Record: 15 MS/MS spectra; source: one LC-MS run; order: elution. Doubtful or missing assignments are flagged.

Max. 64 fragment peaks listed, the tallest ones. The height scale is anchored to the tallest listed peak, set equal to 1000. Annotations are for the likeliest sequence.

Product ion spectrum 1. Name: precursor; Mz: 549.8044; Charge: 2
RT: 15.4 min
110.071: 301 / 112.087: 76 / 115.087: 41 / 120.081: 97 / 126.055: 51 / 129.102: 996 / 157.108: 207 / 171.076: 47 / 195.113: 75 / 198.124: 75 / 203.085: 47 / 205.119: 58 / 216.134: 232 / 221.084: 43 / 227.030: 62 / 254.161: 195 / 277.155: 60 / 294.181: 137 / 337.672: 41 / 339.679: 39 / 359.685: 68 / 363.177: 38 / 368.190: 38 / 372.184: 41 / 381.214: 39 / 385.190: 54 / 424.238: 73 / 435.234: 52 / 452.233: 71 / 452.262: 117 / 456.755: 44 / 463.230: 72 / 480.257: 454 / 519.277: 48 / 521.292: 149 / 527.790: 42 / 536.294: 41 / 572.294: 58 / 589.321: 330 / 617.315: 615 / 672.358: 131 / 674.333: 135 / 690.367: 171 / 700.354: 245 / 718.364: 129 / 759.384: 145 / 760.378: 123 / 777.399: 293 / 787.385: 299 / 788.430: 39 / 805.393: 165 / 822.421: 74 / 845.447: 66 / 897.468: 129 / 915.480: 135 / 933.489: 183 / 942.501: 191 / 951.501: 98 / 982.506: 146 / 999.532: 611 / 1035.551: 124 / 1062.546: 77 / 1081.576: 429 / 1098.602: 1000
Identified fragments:
1098.602 precursor
254.161 b(2)
942.501 y(9)
112.087 imm. R-NH3
845.447 y(8)
205.119 y(2)
536.294 b(5)
788.430 y(7)
Sequence: RPGPQRTTSV - 90%
Cleavages seen: 5 of 9
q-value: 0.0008
From protein: E3 ubiquitin-protein ligase DTX1 (DTX1, Q86Y01)
Location: 296-305
Apparently also in the isolation window: RPPEHTSKF, 2+, precursor 549.79. Ions: y(2) 294.181, y(3) 381.214, b(4) 480.257, b(5) 617.315, b(6) 718.364, b(7) 805.393, b(8) 933.489

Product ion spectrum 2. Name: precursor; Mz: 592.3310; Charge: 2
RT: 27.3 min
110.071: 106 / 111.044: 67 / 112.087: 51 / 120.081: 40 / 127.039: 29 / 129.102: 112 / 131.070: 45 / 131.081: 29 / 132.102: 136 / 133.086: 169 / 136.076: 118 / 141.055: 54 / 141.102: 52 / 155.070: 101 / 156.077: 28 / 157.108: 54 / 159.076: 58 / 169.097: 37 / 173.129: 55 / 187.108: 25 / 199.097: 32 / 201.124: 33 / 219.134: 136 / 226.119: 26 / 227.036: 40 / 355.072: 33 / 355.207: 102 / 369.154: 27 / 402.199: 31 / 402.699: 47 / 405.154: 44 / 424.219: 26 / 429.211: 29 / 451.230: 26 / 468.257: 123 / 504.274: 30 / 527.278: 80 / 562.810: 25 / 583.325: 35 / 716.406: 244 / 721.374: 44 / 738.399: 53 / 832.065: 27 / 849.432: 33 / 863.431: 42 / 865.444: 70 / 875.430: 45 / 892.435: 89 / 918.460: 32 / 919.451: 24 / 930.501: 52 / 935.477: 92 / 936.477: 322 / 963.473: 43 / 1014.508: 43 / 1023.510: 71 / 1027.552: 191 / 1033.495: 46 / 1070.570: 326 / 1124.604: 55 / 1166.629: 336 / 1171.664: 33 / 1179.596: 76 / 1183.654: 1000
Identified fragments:
1183.654 precursor
716.406 y(6)
1027.552 y(9)
132.102 y(1)
468.257 b(4)
935.477 b(8)-H2O
738.399 b(6)
930.501 y(8)
112.087 imm. R-NH3
721.374 b(6)-NH3
583.325 precursor-H2O^2
849.432 b(7)-NH3
451.230 b(4)-NH3
Sequence: RPVDNRQSVL - 99%
Cleavages seen: 5 of 9
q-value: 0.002
From protein: Exosome RNA helicase MTR4 (MTREX, P42285)
Location: 751-760

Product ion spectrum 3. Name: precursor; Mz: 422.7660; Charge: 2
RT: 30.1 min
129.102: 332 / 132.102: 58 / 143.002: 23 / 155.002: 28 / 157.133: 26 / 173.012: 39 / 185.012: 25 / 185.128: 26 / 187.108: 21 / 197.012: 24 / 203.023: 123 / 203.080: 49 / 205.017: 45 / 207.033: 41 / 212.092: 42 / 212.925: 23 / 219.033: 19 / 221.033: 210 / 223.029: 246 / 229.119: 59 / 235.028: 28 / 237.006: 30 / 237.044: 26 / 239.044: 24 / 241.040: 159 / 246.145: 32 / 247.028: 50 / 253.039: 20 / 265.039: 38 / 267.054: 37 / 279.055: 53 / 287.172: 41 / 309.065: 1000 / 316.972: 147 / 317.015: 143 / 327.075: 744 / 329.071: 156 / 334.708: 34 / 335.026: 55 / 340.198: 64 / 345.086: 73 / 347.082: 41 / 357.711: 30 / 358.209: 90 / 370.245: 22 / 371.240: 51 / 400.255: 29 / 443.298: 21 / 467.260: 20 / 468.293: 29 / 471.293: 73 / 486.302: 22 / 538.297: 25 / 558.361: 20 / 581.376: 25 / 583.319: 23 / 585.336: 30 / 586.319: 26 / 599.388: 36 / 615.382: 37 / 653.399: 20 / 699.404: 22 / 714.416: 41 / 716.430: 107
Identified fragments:
716.430 y(7)
229.119 y(2)-NH3
132.102 y(1)
287.172 b(3)
615.382 y(6)
599.388 b(6)
246.145 y(2)
468.293 b(5)-H2O
581.376 b(6)-H2O
486.302 b(5)
699.404 y(7)-NH3
558.361 y(5)
Sequence: KTGKALNL - 80% or KTQKLNL - 5%
The fragments do not clearly separate these candidates.

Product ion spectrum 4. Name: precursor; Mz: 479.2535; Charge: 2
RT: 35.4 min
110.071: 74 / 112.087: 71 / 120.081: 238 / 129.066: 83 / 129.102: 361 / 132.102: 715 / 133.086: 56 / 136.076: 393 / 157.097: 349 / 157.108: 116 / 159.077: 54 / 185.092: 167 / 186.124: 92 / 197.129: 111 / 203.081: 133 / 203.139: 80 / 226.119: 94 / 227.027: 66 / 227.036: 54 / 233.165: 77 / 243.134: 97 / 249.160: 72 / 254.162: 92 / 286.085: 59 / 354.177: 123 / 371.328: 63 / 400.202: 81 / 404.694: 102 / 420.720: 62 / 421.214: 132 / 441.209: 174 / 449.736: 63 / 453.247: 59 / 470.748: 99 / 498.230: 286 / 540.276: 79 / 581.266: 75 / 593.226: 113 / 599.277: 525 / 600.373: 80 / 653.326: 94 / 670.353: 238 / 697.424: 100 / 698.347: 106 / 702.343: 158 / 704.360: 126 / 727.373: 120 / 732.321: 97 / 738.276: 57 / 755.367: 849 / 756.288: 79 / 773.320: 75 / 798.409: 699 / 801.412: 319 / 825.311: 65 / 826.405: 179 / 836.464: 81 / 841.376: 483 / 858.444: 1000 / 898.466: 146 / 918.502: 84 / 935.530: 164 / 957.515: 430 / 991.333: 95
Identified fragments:
755.367 b(7)
132.102 y(1)
798.409 a(8)
599.277 b(5)
498.230 b(4)
670.353 a(6)
826.405 b(8)
727.373 a(7)
698.347 b(6)
254.162 b(2)
203.139 y(2)
581.266 b(5)-H2O
112.087 imm. R-NH3
Sequence: RPEDTVGAL - 99%
Cleavages seen: 6 of 8
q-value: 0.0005
From protein: Transmembrane and ubiquitin-like domain-containing protein 2 (TMUB2, Q71RG4)
Location: 191-199

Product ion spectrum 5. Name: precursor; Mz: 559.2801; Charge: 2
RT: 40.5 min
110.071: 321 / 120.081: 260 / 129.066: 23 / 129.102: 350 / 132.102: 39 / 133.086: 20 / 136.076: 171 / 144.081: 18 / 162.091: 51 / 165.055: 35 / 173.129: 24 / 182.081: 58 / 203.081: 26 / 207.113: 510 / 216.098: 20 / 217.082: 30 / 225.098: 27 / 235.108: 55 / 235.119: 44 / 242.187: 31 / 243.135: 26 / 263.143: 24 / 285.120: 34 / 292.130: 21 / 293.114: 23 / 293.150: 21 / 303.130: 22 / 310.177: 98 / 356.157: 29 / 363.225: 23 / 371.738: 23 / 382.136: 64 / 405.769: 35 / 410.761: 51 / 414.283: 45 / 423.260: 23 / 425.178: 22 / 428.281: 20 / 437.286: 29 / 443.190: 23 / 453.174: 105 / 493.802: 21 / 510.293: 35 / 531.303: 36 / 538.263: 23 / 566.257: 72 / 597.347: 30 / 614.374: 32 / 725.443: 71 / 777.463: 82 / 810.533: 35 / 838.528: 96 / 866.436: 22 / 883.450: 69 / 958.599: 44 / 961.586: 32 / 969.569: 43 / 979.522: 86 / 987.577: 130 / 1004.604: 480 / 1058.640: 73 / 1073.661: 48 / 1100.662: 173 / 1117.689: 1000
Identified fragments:
207.113 a(2)
120.081 imm. F
136.076 imm. Y
310.177 y(2)
883.450 y(8)
182.081 y(1)
235.108 b(2)
510.293 y(4)
285.120 int SNT-H2O
423.260 y(3)
303.130 int SNT
293.150 y(2)-NH3
Sequence: SFSNTASLKY - 99%
Cleavages seen: 5 of 9
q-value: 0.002
From protein: Probable ubiquitin carboxyl-terminal hydrolase MINDY-4 (MINDY4, Q4G0A6)
Location: 437-446

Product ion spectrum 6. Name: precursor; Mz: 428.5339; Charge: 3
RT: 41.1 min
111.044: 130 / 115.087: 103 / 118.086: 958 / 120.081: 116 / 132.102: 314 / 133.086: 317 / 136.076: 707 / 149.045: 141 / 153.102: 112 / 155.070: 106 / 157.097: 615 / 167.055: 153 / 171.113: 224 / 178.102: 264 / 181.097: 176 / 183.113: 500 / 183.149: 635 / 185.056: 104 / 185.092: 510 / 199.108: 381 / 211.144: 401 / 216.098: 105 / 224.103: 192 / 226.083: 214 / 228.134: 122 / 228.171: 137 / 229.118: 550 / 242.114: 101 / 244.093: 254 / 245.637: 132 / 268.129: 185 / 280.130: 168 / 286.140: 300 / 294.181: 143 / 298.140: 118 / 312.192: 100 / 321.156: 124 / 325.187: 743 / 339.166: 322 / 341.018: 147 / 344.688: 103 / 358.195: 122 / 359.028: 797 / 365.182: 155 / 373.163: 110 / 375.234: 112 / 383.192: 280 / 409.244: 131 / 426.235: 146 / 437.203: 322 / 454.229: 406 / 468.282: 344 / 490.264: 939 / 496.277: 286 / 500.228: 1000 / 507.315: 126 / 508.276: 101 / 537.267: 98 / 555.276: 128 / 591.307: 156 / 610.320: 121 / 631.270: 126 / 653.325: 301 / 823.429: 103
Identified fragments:
500.228 b(4)
490.264 y(4)
136.076 imm. Y
132.102 y(1)
653.325 y(5)
245.637 y(4)^2
631.270 b(5)
375.234 y(3)
Sequence: RPMDMYDRSL - 99%
Cleavages seen: 5 of 9
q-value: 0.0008
From protein: YLP motif-containing protein 1 (YLPM1, P49750)
Location: 1295-1304

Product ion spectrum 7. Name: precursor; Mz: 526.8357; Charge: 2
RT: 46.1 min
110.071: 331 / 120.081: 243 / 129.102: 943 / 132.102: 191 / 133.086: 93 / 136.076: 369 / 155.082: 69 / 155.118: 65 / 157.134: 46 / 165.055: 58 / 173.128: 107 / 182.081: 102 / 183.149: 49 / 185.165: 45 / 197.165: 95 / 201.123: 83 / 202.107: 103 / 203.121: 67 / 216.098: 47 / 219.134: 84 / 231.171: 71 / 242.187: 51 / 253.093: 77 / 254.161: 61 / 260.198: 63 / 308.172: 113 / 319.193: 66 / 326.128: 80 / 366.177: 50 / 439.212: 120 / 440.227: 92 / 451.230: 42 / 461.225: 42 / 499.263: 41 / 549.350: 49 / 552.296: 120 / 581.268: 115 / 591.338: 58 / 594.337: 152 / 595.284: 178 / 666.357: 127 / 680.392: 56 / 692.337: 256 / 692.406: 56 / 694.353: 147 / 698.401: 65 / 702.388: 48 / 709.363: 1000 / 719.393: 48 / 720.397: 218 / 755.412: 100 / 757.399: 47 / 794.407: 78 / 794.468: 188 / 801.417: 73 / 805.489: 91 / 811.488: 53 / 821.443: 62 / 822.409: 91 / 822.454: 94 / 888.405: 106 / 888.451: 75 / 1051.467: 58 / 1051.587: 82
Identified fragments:
110.071 imm. H
132.102 y(1)
794.468 y(7)-NH3
698.401 y(6)
260.198 y(2)
680.392 b(6)
811.488 y(7)
242.187 b(2)
549.350 b(5)
Sequence: KIIGHMLKL - 90%
Cleavages seen: 6 of 8
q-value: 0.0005
From protein: Platelet-activating factor acetylhydrolase (PLA2G7, Q13093)
Location: 363-371

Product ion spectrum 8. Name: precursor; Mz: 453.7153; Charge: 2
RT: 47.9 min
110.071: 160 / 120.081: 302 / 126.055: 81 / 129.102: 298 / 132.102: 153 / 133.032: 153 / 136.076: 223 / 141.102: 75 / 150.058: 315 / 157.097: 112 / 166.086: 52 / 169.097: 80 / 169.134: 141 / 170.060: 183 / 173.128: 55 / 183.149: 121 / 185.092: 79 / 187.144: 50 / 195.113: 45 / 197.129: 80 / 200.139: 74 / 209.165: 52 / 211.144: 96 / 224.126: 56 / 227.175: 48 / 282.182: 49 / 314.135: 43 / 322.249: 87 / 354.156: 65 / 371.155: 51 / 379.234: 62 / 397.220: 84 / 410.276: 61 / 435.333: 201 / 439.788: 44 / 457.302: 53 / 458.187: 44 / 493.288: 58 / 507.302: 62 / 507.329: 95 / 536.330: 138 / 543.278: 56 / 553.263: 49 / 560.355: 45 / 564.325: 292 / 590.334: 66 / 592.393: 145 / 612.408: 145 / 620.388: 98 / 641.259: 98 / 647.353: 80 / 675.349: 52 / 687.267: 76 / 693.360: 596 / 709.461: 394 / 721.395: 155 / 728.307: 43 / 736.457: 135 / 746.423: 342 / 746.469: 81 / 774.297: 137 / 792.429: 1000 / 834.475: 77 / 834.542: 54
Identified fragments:
150.058 y(1)
157.097 a(2)
185.092 b(2)
553.263 b(6)-H2O
458.187 b(5)
Sequence: SPTDGLSVM - 90%
Cleavages seen: 3 of 8
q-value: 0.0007
From protein: E3 ubiquitin-protein ligase RNF19B (RNF19B, Q6ZMZ0)
Location: 498-506

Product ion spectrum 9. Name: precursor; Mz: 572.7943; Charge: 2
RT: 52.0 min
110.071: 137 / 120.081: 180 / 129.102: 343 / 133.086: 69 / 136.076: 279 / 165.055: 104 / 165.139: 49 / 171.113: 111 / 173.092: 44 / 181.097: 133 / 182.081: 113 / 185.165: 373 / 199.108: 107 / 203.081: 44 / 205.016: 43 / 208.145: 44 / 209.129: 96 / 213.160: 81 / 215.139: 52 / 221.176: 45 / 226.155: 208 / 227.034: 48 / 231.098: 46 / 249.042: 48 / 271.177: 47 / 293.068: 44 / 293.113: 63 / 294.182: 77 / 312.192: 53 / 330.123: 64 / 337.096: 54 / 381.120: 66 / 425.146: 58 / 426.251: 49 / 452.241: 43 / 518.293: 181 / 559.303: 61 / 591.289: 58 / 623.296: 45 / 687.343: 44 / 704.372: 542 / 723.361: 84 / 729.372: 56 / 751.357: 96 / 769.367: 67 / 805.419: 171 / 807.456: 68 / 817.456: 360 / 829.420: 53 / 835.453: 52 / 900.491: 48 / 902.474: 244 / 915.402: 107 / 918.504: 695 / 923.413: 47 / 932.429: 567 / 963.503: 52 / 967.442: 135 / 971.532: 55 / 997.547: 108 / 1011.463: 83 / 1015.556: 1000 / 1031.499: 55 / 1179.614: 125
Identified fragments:
932.429 y(7)
185.165 a(2)
136.076 imm. Y
182.081 y(1)
915.402 y(7)-NH3
213.160 b(2)
807.456 a(7)
293.113 y(2)-NH3
559.303 b(5)
1031.499 y(8)
829.420 y(6)
963.503 b(8)
835.453 b(7)
Sequence: LVCSRYLQY - 99%
Cleavages seen: 6 of 8
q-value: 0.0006
From protein: EGF domain-specific O-linked N-acetylglucosamine transferase (EOGT, Q5NDL2)
Location: 145-153
Apparently also in the isolation window: KPTIWTERL, 2+, precursor 572.33. Ions: b(2) 226.155, y(4) 518.293, y(5) 704.372, y(6) 817.456, y(7) 918.504, y(8) 1015.556

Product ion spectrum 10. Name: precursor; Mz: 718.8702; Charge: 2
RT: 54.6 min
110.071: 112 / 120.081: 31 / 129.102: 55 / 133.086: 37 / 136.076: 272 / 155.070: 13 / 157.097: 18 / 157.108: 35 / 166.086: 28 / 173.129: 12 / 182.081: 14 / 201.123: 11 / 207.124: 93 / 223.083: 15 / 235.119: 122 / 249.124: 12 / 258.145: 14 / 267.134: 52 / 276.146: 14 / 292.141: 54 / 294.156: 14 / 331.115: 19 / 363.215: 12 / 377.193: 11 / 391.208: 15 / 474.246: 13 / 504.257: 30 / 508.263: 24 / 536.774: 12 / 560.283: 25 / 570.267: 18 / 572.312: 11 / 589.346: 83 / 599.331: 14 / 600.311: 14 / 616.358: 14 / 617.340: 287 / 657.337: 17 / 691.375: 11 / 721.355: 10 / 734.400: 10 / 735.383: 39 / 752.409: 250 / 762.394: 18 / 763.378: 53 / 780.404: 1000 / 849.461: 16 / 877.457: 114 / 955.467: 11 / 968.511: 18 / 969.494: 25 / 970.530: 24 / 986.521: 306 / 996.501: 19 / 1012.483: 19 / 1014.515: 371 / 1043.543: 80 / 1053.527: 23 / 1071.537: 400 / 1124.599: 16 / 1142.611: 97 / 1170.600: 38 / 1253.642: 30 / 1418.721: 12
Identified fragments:
780.404 b(6)
1071.537 b(9)
1014.515 b(8)
986.521 a(8)
617.340 b(5)
136.076 imm. Y
752.409 a(6)
235.119 int PH
877.457 b(7)
110.071 imm. H
1142.611 a(10)
207.124 int PH-CO
589.346 a(5)
1043.543 a(9)
129.102 int GV-CO
292.141 int PHG
763.378 b(6)-NH3
267.134 y(2)
1170.600 b(10)
120.081 imm. F
1253.642 b(11)-H2O
504.257 b(4)
166.086 y(1)
560.283 y(5)
1053.527 b(9)-H2O
996.501 b(8)-H2O
157.097 int GV
762.394 b(6)-H2O
657.337 y(6)
849.461 a(7)
391.208 int PHGV
294.156 int HGV
258.145 int GVT
599.331 b(5)-H2O
600.311 b(5)-NH3
249.124 y(2)-H2O
173.129 int SI-CO
201.123 int SI
721.355 int PYSIYP
Sequence: RPYSIYPHGVTF - 99%
Cleavages seen: 8 of 11
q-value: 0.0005
From protein: Coagulation factor V (F5, P12259)
Location: 441-452

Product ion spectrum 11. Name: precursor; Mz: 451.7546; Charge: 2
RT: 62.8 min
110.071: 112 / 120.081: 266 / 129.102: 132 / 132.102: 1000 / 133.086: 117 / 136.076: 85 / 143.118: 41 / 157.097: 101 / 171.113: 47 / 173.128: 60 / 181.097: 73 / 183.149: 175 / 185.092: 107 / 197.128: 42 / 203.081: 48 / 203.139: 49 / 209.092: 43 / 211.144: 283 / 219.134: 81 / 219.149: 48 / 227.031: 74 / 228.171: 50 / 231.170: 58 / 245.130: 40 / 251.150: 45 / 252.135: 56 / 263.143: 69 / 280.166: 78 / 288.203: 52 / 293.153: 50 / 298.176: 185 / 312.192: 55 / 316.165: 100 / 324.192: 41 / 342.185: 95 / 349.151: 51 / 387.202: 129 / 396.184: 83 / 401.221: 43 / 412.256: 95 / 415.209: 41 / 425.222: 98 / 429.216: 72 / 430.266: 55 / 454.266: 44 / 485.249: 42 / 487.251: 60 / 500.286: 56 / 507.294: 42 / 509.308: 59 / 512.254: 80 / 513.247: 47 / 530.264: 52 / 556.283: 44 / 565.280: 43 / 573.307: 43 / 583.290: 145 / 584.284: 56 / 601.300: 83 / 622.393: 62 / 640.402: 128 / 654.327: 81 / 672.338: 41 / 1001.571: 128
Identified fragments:
132.102 y(1)
298.176 b(3)
583.290 b(6)-H2O
185.092 b(2)
157.097 a(2)
342.185 int PLM
601.300 b(6)
654.327 b(7)-H2O
512.254 b(5)-H2O
280.166 b(3)-H2O
429.216 b(4)
231.170 y(2)
530.264 b(5)
573.307 a(6)
401.221 a(4)
672.338 b(7)
Sequence: SPLMTAAVL - 99%
Cleavages seen: 7 of 8
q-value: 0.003
From protein: Pyridoxal-dependent decarboxylase domain-containing protein 1 (PDXDC1, Q6P996)
Location: 460-468

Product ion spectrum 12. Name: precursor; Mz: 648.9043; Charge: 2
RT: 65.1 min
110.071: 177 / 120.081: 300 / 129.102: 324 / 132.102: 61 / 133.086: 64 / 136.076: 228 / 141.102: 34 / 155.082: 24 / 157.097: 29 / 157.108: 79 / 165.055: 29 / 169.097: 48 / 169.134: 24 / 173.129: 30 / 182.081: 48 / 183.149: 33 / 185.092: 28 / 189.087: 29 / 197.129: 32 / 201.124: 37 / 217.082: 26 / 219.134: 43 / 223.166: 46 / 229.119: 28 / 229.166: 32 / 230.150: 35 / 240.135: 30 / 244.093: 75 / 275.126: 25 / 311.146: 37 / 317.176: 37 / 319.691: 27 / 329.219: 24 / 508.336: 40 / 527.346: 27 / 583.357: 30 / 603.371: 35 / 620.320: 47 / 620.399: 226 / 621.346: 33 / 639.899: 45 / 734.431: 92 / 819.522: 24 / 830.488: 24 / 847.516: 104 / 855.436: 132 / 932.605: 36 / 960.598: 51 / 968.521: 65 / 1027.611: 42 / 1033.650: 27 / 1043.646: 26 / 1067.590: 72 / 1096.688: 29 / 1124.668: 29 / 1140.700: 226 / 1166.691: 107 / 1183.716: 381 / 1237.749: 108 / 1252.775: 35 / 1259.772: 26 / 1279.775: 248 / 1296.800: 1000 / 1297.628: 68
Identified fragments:
1296.800 precursor
1140.700 y(10)
847.516 b(7)-NH3
734.431 b(6)-NH3
132.102 y(1)
960.598 b(8)-NH3
639.899 precursor-H2O^2
219.134 y(2)
201.124 y(2)-H2O
621.346 b(5)-NH3
583.357 b(10)^2
319.691 b(5)^2
1043.646 y(9)
Sequence: RPVERLLLTSL - 90%
Cleavages seen: 5 of 10
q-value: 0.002
From protein: Zinc finger SWIM domain-containing protein 1 (ZSWIM1, Q9BR11)
Location: 188-198

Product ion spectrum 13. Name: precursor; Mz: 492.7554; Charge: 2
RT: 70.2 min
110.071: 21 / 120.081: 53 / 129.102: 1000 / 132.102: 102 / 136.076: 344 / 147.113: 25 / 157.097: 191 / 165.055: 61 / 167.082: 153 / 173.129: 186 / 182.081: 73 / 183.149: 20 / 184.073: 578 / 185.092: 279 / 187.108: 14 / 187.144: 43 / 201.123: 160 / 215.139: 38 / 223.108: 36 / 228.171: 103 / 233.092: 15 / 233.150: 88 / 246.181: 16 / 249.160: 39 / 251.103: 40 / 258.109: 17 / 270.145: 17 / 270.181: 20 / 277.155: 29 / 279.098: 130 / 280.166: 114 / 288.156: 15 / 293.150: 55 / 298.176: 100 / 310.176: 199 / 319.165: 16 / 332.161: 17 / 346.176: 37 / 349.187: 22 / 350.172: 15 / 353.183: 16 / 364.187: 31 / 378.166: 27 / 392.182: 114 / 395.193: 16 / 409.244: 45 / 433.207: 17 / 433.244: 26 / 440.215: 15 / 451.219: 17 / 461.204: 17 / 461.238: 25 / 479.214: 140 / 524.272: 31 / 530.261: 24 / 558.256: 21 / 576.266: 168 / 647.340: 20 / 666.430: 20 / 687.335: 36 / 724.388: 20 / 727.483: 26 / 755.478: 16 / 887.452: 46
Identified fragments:
136.076 imm. Y
185.092 b(2)
310.176 y(2)
157.097 a(2)
576.266 b(5)
167.082 b(2)-H2O
479.214 int SIYD
280.166 b(3)-H2O
392.182 int IYD
298.176 b(3)
182.081 y(1)
293.150 y(2)-NH3
887.452 y(7)
409.244 y(3)
346.176 int SIY-H2O
687.335 y(5)
364.187 int SIY
524.272 y(4)
378.166 int YDV
433.244 a(4)
461.238 b(4)
558.256 b(5)-H2O
270.181 a(3)
Sequence: PSIYDVKY - 99%
Cleavages seen: 7 of 7
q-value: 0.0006
From protein: CCR4-NOT transcription complex subunit 8 (CNOT8, Q9UFF9)
Location: 190-197

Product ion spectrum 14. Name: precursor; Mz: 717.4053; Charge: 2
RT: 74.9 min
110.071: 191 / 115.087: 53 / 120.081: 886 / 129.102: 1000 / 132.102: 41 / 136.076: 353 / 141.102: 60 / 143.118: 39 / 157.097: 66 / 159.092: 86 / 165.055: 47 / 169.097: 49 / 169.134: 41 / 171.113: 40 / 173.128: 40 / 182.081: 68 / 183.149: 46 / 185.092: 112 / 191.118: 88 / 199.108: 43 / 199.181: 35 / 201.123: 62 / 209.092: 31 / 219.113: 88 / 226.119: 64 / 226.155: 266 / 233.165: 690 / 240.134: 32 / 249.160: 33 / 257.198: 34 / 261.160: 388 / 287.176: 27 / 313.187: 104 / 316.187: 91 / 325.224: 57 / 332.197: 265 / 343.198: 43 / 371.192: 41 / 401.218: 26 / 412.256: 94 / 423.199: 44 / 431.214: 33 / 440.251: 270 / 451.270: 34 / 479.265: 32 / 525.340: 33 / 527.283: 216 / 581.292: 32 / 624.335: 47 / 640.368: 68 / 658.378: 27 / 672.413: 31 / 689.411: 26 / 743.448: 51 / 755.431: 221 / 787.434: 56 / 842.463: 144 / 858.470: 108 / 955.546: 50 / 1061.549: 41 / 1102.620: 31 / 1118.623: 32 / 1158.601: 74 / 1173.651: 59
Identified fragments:
120.081 imm. F
233.165 a(2)
261.160 b(2)
440.251 int PKVD
226.155 int PK
332.197 b(3)
755.431 y(7)
842.463 y(8)
185.092 int SP
313.187 int SPK
412.256 int SPKV
316.187 y(3)
191.118 int AF-CO
219.113 int AF
640.368 y(6)-H2O
157.097 int SP-CO
201.123 y(2)-H2O
1173.651 y(11)
325.224 int PKV
955.546 y(9)
624.335 int PKVDPS
343.198 int KVD
132.102 y(1)
451.270 a(4)
431.214 y(4)
1118.623 b(10)
479.265 b(4)
1102.620 y(10)
658.378 y(6)
Sequence: FIAFLSPKVDPSL - 99%
Cleavages seen: 9 of 12
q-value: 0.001
From protein: Protein RER1 (RER1, O15258)
Location: 79-91

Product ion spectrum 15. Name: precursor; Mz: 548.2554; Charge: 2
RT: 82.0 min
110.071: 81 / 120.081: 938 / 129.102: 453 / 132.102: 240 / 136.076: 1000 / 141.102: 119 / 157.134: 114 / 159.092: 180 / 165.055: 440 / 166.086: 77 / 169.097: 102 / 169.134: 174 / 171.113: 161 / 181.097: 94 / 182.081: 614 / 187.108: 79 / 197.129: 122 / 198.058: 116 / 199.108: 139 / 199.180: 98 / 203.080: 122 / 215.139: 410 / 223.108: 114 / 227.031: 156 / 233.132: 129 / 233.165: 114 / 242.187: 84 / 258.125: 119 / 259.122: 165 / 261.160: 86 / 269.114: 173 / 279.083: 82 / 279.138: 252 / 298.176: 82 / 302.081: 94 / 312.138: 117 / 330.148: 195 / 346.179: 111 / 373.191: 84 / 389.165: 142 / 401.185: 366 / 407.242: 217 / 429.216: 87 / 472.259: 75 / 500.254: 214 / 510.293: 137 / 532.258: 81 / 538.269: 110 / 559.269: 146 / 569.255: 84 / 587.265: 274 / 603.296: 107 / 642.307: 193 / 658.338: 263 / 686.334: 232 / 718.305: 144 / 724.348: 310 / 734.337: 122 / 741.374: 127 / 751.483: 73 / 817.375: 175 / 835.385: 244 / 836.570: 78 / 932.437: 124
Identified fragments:
215.139 y(2)-CH4SO
658.338 a(6)
279.138 y(2)
835.385 y(7)-CH4SO
132.102 y(1)
686.334 b(6)
500.254 b(5)
159.092 imm. W
817.375 b(7)
169.134 a(2)
932.437 y(8)-CH4SO
734.337 y(6)-CH4SO
197.129 b(2)
346.179 y(3)-CH4SO
603.296 y(5)-CH4SO
429.216 b(4)
298.176 b(3)
532.258 y(4)-CH4SO
472.259 a(5)
Sequence: VPTMAWMM[Oxidation]L - 90%
Cleavages seen: 7 of 8
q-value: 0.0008
From protein: Immunoglobulin lambda variable 8-61 (IGLV8-61, A0A075B6I0)
Location: 3-11

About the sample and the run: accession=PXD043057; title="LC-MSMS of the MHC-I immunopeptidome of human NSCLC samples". Sampled organism(s): Homo sapiens. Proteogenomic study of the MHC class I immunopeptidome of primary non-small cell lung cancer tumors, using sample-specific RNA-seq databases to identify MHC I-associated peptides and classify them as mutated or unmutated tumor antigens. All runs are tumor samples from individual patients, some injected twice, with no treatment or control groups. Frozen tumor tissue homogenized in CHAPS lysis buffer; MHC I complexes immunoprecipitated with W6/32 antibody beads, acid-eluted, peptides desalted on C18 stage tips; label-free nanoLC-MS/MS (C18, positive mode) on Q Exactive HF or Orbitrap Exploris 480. Recorded for this sample: material: lung tumor tissue; clinical group: non-small cell lung carcinoma; extract: MHC class I immunoprecipitation (W6/32), eluted peptides. No protease digestion was performed before the peptides were measured.